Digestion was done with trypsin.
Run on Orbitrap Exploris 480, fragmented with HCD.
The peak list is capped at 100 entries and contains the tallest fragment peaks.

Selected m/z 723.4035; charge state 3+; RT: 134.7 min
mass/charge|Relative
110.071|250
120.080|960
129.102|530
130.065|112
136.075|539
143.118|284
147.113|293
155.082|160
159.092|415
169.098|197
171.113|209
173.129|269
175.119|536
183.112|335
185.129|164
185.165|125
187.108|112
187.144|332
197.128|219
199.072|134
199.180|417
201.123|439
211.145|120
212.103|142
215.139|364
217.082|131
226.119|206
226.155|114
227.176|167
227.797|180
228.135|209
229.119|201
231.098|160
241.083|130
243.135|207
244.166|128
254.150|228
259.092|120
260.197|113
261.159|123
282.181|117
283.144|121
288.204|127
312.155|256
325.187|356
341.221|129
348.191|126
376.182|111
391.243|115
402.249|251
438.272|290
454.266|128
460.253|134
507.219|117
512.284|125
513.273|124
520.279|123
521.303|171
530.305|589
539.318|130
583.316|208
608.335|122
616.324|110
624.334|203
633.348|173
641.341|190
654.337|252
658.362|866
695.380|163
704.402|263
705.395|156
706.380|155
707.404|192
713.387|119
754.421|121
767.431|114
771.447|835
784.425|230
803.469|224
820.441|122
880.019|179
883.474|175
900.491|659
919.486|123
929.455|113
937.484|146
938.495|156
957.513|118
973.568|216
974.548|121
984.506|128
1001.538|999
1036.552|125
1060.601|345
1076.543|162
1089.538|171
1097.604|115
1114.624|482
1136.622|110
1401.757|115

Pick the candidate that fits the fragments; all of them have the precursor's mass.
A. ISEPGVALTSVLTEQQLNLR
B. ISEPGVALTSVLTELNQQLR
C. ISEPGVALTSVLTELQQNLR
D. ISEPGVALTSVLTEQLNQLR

C (ISEPGVALTSVLTELQQNLR). Per candidate, the matched b and y ions number 12 for A, 12 for B, 14 for C and 12 for D.

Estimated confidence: 99%
Peak annotations:
173.13,a2
175.12,y1
183.11,b2-H2O
201.12,b2
228.14,int GVA
254.15,int PGV
288.20,y2
312.16,b3-H2O
325.19,int PGVA
341.22,int GVAL
402.25,y3
438.27,int PGVAL
513.27,y4-NH3
530.31,y4
539.32,int PGVALT
583.32,b6
641.34,y5-NH3
654.34,b7
658.36,y5
754.42,y6-NH3
767.43,b8
771.45,y6
883.47,y7-NH3
900.49,y7
984.51,y8-NH3
1001.54,y8
1097.60,y9-NH3
1114.62,y9
1401.76,y12
Likely also present: IIPAIATSTAAVSGLVALEMIK, 3+, precursor 723.76. Ions: y1 147.11, b2 227.18, y2 260.20, y4 520.28, y6 704.40, y7 803.47, y10 1060.60